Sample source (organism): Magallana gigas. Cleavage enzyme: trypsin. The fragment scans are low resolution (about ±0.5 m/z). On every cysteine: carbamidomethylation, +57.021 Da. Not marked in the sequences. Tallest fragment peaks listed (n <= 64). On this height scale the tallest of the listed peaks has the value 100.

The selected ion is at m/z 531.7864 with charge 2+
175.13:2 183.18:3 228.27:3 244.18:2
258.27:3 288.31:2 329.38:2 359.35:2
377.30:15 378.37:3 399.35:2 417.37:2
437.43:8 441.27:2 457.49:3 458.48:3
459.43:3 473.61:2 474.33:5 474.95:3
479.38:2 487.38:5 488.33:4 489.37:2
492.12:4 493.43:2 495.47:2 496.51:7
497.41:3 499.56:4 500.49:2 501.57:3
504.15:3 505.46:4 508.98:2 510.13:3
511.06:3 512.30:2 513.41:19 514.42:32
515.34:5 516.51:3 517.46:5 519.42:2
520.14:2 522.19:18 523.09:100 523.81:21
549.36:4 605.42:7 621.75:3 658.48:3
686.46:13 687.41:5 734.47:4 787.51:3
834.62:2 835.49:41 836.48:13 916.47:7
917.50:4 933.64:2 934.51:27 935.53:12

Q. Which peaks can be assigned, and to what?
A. precursor-18^2 (523.09) | y7 (835.49) | y8 (934.51) | y3 (377.30) | b6 (686.46) | y7 iso1 (836.48) | y8 iso1 (935.53) | y5 (605.42) | b6 iso1 (687.41) | y4-18 (474.33) | y6 (734.47) | a6 (658.48) | b4 (458.48) | b7 (787.51) | b2 (228.27) | y3 iso1 (378.37) | y2-18 (258.27) | b4-17 (441.27)

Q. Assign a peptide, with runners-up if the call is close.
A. {"KVTELDTEK": "almost certain"}

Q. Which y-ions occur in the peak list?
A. y3, y5, y6, y7 and y8.

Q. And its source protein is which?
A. Mitochondria-eating protein C-terminal domain-containing protein (CGI_10002332, K1PU25), residues 467 to 475.